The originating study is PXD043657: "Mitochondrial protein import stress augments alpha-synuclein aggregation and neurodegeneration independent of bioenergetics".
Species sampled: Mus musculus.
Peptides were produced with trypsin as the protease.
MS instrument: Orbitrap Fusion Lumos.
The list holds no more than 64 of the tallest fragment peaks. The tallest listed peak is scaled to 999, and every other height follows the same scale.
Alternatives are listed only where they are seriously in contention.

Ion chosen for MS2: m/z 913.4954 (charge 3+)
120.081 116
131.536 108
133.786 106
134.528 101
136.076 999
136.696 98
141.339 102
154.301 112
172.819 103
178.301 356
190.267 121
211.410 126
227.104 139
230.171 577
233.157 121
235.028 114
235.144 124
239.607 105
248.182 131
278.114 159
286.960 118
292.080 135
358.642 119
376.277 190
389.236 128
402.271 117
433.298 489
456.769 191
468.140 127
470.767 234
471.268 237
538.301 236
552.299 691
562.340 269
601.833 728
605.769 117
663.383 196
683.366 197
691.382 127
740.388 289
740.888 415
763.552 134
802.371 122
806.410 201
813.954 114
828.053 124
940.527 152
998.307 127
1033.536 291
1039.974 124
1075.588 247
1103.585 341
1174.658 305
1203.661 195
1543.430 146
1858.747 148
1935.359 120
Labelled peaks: 136.076: imm. Y | 601.833: b7^2 | 552.299: b6^2 | 230.171: intact tag | 433.298: y2 | 740.888: b9^2 13C | 1103.585: b6 | 1033.536: y8 | 740.388: b9^2 | 562.340: y3 | 1075.588: a6 | 471.268: b5^2 13C | 470.767: b5^2 | 806.410: y5 | 683.366: b8^2 | 663.383: b3-17 | 376.277: y1 | 278.114: internal-YN | 940.527: b5 | 389.236: b4^2 | 691.382: y4 | 120.081: imm. F
Proposed peptide: [+229.1629]-RFFPYYVYNIIGGLDEEGK[+229.1629] (secure)
Formula: C125[13C]8H194N26[15N]2O34; Backbone bonds with an ion: 12 of 18; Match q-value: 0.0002; Protein's organism: Mus musculus; Measured neutral mass: 2737.464 Da; Stretches of unproven order: R1-P4, G12-L14